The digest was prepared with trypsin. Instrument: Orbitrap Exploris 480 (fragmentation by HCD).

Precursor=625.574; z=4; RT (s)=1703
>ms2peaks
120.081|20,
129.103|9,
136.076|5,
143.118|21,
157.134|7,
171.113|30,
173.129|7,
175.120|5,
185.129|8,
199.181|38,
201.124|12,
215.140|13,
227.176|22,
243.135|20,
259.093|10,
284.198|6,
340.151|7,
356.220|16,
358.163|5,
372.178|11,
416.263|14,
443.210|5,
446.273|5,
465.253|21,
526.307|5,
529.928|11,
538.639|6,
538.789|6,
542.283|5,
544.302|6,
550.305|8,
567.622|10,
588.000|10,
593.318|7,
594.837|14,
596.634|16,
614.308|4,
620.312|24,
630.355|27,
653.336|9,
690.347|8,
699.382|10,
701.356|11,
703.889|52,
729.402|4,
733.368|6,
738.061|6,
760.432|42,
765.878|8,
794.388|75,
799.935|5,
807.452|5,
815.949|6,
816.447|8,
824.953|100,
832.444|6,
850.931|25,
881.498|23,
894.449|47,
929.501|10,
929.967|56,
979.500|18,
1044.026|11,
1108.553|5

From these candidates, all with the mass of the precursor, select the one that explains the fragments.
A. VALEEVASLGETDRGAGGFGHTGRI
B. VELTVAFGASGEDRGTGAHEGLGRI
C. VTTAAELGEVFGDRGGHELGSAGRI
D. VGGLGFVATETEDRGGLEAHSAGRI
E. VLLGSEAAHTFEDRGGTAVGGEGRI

Which one? A, VALEEVASLGETDRGAGGFGHTGRI.

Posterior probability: 99%
Labelled peaks: 120.081: imm F; 143.118: a2; 157.134: internal AL-CO; 171.113: b2; 173.129: internal SL-CO; 185.129: internal AL; 201.124: internal SL; 215.140: internal LE-CO; 243.135: internal LE; 259.093: internal EE; 284.198: b3; 340.151: internal EEV-H2O; 358.163: internal EEV; 372.178: internal LEE; 446.273: y4; 529.928: y16+++; 542.283: b5; 567.622: y17+++; 593.318: y12++; 596.634: y18+++; 620.312: y19+++; 653.336: y20+++; 701.356: y14++; 765.878: y15++; 794.388: y16++; 850.931: y17++; 894.449: y18++; 929.967: y19++; 979.500: y20++; 1044.026: y21++; 1108.553: y22++